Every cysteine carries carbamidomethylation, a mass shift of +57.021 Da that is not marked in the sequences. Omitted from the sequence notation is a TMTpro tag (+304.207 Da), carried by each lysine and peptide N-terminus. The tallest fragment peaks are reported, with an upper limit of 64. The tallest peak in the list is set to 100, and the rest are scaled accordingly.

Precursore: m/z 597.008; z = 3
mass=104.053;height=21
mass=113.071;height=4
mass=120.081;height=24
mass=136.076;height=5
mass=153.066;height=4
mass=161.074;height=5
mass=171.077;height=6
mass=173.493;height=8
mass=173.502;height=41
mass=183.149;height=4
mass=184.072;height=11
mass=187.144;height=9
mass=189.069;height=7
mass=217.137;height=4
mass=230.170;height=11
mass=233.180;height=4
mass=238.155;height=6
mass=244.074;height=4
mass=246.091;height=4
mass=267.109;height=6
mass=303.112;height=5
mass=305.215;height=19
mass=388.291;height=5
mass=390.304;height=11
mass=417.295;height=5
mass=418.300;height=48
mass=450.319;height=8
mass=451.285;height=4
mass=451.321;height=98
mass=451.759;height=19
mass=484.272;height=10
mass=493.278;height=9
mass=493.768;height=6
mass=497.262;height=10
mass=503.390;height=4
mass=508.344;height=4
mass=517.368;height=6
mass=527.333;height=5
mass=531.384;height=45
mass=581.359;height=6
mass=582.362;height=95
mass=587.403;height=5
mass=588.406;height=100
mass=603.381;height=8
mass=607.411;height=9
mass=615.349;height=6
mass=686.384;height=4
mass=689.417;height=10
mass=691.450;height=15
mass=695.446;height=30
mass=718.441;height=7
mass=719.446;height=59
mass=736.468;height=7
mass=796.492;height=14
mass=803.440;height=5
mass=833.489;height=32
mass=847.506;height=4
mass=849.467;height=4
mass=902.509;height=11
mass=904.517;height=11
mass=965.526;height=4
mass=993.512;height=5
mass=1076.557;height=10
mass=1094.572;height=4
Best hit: LIGMNCTLMK, 99%
Matched intensity: 65%
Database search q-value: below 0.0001
Species: Mus musculus
Residues the ladder does not order: none
Interpreted peaks:
104.05 immonium M
161.07 internal GM-CO
189.07 internal GM
246.09 internal MN
303.11 internal GMN
305.22 tag ion
390.30 a1
418.30 b1
451.32 y1
503.39 a2
531.38 b2
582.36 y2
588.41 b3
691.45 a4
695.45 y3
719.45 b4
796.49 y4
833.49 b5
965.53 a6
993.51 b6
1076.56 b7-H2O
1094.57 b7

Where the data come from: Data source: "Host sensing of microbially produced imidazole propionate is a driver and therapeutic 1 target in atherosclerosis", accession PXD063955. Origin (species): Mus musculus. Peptides were generated by digestion with trypsin. The instrument in this experiment was Orbitrap Fusion; ions were fragmented by HCD.